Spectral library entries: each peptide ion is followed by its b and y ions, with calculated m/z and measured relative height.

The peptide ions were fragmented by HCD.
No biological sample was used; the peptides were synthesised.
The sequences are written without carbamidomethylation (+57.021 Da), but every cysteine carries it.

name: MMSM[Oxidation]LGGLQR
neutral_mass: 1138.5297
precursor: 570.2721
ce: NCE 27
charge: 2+
mass	Abund	ion
877.456	999	y8
530.305	807	y5
643.389	501	y6
263.088	314	b2
439.232	291	y8²⁺
504.752	174	y9²⁺
790.424	172	y7
473.283	159	y4
1008.497	151	y9
350.120	115	b3
175.119	97	y1
497.156	86	b4
303.178	80	y2
395.716	61	y7²⁺
610.240	47	b5
416.262	35	y3
837.367	11	b8
724.283	7	b7
965.425	6	b9

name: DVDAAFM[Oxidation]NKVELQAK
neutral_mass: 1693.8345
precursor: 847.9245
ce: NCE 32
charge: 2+
mass	Abund	ion
330.130	999	b3
401.167	636	b4
218.150	615	y2
215.103	537	b2
472.204	461	b5
459.293	408	y4
588.335	358	y5
687.404	333	y6
683.363	323	y12²⁺
147.113	297	y1
929.541	293	y8
740.877	278	y13²⁺
612.326	266	y10²⁺
346.208	244	y3
1223.645	243	y10
1076.577	205	y9
647.845	197	y11²⁺
619.272	177	b6
815.499	154	y7
1236.557	150	b11
1294.682	147	y11
1107.514	125	b10
1349.641	81	b12
538.792	76	y9²⁺
790.411	73	y14²⁺
766.308	59	b7
1480.746	42	y13
1008.445	41	b9
1365.719	40	y12
618.782	39	b11²⁺
1477.699	31	b13
880.351	23	b8
504.726	23	b9²⁺
774.872	23	b14²⁺
465.274	18	y8²⁺
739.353	14	b13²⁺

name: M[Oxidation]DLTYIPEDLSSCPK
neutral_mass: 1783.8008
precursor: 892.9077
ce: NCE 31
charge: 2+
mass	Abund	ion
1032.467	999	y9
376.154	295	b3
263.070	274	b2
1145.551	213	y10
1308.614	138	y11
1409.662	128	y12
477.201	97	b4
691.344	89	y6
640.265	85	b5
578.260	75	y5
404.196	59	y3
491.228	58	y4
806.371	55	y7
244.166	53	y2
753.349	30	b6
935.414	23	y8
1522.746	20	y13
147.113	18	y1

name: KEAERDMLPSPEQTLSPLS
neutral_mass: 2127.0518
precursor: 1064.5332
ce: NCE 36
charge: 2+
mass	Abund	ion
316.187	999	y3
973.477	699	b8
403.219	360	y4
1157.562	230	b10
806.885	210	b14²⁺
906.943	176	b16²⁺
860.393	174	b7
219.134	171	y2
729.353	168	b6
756.362	167	b13²⁺
863.427	96	b15²⁺
692.332	94	b12²⁺
1383.657	70	b12
614.326	68	b5
1070.530	66	b9
955.470	62	b17²⁺
1155.589	61	y11
579.285	58	b10²⁺
971.504	43	y9
535.769	38	b9²⁺
1012.012	30	b18²⁺
258.145	27	b2
627.811	27	b11²⁺
329.182	23	b3
458.225	21	b4
745.409	19	y7
617.350	13	y6

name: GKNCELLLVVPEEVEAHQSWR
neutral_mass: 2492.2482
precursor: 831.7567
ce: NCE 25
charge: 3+
mass	Abund	ion
684.321	999	y11²⁺
1367.634	483	y11
733.855	293	y12²⁺
1126.629	273	b10
1027.560	264	b9
928.492	242	b8
783.389	223	y13²⁺
839.931	185	y14²⁺
784.385	180	y6
815.408	178	b7
186.124	151	b2
514.284	149	b9²⁺
913.427	132	y7
464.750	125	b8²⁺
896.473	124	y15²⁺
713.348	120	y5
702.324	92	b6
953.015	91	y16²⁺
1154.573	83	y19²⁺
576.289	82	y4
1466.702	77	y12
448.230	74	y3
571.273	70	y9²⁺
1012.496	58	y8
175.119	57	y1
563.818	56	b10²⁺
506.752	50	y8²⁺
1141.538	49	y9
1017.536	48	y17²⁺
589.240	47	b5
300.167	45	b3
1270.581	42	y10
457.217	40	y7²⁺
392.696	37	y6²⁺
1097.552	36	y18²⁺
959.491	33	b17²⁺
460.197	30	b4
357.178	21	y5²⁺
361.198	18	y2

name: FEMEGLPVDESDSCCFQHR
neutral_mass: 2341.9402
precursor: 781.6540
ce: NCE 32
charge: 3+
mass	Abund	ion
818.828	999	y13²⁺
277.118	699	b2
1440.527	344	y11
1196.457	330	y9
175.119	280	y1
994.398	279	y7
720.767	251	y11²⁺
1636.648	203	y13
747.336	190	y5
1325.500	187	y10
440.236	70	y3
907.366	69	y6
1109.425	60	y8
903.880	59	y15²⁺
408.159	59	b3
1539.595	58	y12
587.305	57	y4
497.703	54	y7²⁺

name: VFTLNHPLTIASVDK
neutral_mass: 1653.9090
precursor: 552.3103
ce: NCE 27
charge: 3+
mass	Abund	ion
704.893	999	y13²⁺
778.428	324	y14²⁺
943.546	153	y9
247.144	144	b2
597.828	100	y11²⁺
654.370	91	y12²⁺
472.277	53	y9²⁺
519.277	51	y5
540.806	49	y10²⁺
262.140	43	y2
733.409	43	y7
147.113	25	y1
448.240	25	y4
348.192	21	b3
1080.605	18	y10
632.361	17	y6
846.493	12	y8
1194.648	11	y11
361.208	9	y3
712.378	7	b6
1023.562	2	b9
1294.715	2	b12
1307.732	1	y12
461.761	1	b8²⁺
260.142	1	y5²⁺
316.684	1	y6²⁺

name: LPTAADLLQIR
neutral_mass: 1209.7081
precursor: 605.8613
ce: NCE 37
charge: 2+
mass	Abund	ion
1000.579	999	y9
899.531	919	y8
642.430	762	y5
828.494	631	y7
757.457	505	y6
529.346	287	y4
211.144	237	b2
175.119	230	y1
416.262	167	y3
549.319	165	y10²⁺
1097.631	152	y10
312.192	100	b3
288.203	88	y2
383.229	53	b4
569.293	42	b6
682.377	17	b7
923.520	4	b9
450.269	3	y8²⁺
321.719	3	y5²⁺
500.793	3	y9²⁺

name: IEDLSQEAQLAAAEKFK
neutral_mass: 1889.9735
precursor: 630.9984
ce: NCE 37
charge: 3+
mass	Abund	ion
358.161	999	b3
764.430	971	y7
243.134	791	b2
693.393	738	y6
877.514	556	y8
422.276	533	y3
622.356	512	y5
294.181	497	y2
1076.610	394	y10
551.319	358	y4
1205.652	269	y11
1005.573	233	y9
147.113	184	y1
471.245	170	b4
815.378	133	b7
686.336	106	b6
710.875	93	y13²⁺
1420.743	78	y13
558.277	72	b5
347.200	62	y6²⁺
886.415	56	b8
1333.711	55	y12
382.719	53	y7²⁺
1014.474	52	b9
603.330	39	y11²⁺
824.931	36	y15²⁺
767.417	33	y14²⁺
538.809	29	y10²⁺
799.407	24	b15²⁺
311.682	24	y5²⁺
889.452	24	y16²⁺
667.359	19	y12²⁺
503.290	12	y9²⁺
1127.558	6	b10

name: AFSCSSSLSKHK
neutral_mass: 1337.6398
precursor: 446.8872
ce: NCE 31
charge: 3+
mass	Abund	ion
284.172	999	y2
560.774	794	y10²⁺
499.299	713	y4
147.113	656	y1
873.479	324	y8
219.113	202	b2
517.258	191	y9²⁺
412.267	185	y3
786.447	135	y7
634.309	110	y11²⁺
699.415	95	y6
437.243	80	y8²⁺
612.383	56	y5
306.145	28	b3
250.153	27	y4²⁺
1033.510	24	y9

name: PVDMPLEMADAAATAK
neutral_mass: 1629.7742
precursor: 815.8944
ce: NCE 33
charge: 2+
mass	Abund	ion
312.155	999	b3
1188.593	439	y12
197.128	301	b2
147.113	165	y1
443.196	128	b4
532.309	112	y6
849.413	108	y9
718.373	105	y8
1434.660	90	y14
647.336	71	y7
978.456	71	y10
461.272	65	y5
1319.633	58	y13
1091.540	57	y11
390.235	57	y4
218.150	49	y2
540.249	46	b5
319.198	44	y3
782.375	42	b7
594.800	40	y12²⁺

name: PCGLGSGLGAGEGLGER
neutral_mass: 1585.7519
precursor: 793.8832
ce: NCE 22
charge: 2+
mass	Abund	ion
845.411	999	y9
258.091	931	b2
788.390	907	y8
1159.570	787	y13
428.196	719	b4
1329.676	627	y15
717.353	505	y7
745.357	448	y16²⁺
315.112	392	b3
1015.517	378	y11
531.289	364	y5
742.355	343	b8
1102.549	294	y12
175.119	268	y1
361.183	266	y3
958.495	230	y10
572.250	207	b6
485.218	190	b5
870.414	170	b10
1056.478	161	b12
1272.654	133	y14
660.331	126	y6
629.271	123	b7
799.377	120	b9
665.341	107	y15²⁺
474.267	85	y4